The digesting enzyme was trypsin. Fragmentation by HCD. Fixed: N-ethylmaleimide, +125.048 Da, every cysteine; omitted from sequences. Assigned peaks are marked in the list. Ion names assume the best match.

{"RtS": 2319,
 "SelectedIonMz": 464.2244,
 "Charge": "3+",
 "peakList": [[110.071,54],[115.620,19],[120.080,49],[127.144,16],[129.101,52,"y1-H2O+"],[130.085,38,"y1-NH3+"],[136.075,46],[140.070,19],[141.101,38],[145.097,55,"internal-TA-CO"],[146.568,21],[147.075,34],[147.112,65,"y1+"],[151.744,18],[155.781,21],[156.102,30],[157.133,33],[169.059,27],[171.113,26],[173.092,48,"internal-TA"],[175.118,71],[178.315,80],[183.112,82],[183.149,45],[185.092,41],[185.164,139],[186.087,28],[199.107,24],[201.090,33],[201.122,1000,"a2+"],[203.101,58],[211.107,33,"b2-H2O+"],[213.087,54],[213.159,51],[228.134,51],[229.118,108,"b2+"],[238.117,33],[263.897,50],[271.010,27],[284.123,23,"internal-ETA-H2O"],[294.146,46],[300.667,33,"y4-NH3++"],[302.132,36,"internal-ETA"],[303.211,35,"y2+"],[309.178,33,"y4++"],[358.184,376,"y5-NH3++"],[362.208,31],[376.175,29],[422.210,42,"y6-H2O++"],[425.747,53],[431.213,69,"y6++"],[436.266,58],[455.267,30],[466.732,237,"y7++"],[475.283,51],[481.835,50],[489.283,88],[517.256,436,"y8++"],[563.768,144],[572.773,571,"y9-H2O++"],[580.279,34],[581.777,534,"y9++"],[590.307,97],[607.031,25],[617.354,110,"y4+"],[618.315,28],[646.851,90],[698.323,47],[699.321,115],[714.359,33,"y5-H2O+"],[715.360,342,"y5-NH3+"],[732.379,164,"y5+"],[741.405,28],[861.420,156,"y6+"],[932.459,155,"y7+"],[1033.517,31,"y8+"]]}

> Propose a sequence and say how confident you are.
DLETAEDQWRK, very high, 99%

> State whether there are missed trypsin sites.
1, after R10.

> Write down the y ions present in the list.
y1, y2, y4, y5, y6, y7, y8 and y9.

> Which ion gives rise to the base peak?
m/z 201.122 is due to a2+, that is, the first 2 residues (DL), charge 1+, minus CO.

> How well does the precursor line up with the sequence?
Theoretical m/z 464.2248; mass error -0.8 ppm.